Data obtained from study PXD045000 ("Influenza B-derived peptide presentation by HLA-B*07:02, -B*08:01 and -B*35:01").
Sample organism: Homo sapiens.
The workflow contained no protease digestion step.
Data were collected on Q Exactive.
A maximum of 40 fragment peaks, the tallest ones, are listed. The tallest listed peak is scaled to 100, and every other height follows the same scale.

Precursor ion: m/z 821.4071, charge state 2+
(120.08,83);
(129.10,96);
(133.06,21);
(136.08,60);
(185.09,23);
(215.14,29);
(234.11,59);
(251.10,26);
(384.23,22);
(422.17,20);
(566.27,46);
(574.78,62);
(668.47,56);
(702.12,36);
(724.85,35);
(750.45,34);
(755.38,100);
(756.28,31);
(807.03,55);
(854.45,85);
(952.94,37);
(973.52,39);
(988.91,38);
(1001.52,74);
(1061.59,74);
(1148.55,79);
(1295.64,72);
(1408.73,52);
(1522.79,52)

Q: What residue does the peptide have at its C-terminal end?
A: Asparagine (N)

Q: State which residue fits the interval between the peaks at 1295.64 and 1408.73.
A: The two peaks differ by 113.09; this matches leucine or isoleucine (L/I), residue mass 113.08.

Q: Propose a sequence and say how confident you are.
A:
  NIRQQDVFM[+15.9949]FLTN | 99%

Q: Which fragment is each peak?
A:
b6: 755.38
b7: 854.45
F immonium: 120.08
b9: 1148.55
b8: 1001.52
b10: 1295.64
b9²⁺: 574.78
y2: 234.11
b11: 1408.73
b9-NH3²⁺: 566.27
a8: 973.52
internal-LT: 215.14
b3: 384.23
y1: 133.06